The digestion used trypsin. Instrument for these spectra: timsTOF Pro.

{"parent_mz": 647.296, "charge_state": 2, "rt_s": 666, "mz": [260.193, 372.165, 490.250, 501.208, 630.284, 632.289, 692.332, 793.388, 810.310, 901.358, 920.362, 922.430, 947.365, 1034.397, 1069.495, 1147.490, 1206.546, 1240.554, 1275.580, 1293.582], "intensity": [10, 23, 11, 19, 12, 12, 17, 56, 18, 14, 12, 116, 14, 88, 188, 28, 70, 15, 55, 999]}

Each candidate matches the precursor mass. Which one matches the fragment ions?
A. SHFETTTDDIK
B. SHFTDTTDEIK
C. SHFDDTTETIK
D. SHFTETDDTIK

A fits best.

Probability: 99%
Peak labels:
precursor: 1293.582
y9: 1069.495
y8: 922.430
b9: 1034.397
y10: 1206.546
y7: 793.388
b10: 1147.490
b3: 372.165
b4: 501.208
y6: 692.332
b8-H2O: 901.358
y4: 490.250
y2: 260.193